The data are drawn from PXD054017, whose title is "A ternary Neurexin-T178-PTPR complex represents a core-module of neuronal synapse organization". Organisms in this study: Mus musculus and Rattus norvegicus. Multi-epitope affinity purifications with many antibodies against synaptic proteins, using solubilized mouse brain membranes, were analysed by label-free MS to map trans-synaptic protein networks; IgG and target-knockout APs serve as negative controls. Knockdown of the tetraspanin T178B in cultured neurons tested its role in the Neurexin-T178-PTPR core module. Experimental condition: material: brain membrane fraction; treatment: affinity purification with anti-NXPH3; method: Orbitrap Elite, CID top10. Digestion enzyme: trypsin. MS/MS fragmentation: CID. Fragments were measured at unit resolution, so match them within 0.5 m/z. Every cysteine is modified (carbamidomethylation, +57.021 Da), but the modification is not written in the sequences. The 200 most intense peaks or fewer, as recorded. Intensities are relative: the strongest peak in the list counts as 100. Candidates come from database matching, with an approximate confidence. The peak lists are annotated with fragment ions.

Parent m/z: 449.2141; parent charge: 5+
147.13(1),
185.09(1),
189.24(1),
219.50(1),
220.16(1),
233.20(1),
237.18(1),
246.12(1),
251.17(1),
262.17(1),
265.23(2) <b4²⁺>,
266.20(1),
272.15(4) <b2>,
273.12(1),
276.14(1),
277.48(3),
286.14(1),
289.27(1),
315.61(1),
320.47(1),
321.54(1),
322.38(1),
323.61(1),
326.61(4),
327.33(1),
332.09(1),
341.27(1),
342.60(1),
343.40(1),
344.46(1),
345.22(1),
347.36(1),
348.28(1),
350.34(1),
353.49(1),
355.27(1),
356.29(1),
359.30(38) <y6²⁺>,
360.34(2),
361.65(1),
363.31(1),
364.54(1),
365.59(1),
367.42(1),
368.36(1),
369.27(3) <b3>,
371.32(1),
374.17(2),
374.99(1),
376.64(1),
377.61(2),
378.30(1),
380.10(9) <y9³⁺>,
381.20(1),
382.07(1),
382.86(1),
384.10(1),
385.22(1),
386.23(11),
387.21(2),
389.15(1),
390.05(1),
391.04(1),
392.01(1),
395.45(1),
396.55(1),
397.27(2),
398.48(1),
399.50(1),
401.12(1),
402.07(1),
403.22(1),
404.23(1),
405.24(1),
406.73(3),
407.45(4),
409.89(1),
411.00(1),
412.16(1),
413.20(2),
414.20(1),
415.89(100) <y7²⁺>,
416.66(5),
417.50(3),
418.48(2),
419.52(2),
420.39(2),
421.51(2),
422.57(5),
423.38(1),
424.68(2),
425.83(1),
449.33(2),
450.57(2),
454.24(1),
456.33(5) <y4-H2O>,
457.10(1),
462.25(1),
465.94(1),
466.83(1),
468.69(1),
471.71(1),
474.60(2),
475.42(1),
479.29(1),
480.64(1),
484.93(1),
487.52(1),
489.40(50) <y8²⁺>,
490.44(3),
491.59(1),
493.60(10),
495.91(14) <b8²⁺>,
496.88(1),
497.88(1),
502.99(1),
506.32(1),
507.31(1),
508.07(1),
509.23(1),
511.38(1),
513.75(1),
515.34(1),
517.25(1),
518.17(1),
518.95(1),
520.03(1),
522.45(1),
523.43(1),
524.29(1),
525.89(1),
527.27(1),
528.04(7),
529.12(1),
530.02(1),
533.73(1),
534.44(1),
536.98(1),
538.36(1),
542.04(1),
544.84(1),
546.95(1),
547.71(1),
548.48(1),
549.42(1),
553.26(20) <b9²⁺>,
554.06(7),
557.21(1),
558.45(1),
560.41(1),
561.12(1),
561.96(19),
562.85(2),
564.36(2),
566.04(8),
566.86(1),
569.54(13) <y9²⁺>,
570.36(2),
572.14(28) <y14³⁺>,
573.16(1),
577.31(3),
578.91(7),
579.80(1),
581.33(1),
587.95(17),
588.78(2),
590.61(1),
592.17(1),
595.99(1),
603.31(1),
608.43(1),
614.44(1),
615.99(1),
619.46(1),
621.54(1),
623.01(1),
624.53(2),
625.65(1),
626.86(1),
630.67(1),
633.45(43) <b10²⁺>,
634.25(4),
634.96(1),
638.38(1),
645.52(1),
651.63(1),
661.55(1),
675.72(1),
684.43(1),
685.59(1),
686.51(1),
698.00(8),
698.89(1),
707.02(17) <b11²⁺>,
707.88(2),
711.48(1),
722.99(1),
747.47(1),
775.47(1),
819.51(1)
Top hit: RDPCPHQVDCFLSRPTEK (99%)
Formula: C94H148N30O30S2 | Precursor error: -3.5 ppm | Explained intensity: 56% | Bonds covered: 8 of 17 | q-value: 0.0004 | Residues whose order the peaks leave open: R1-D2, P5-V8, S13-K18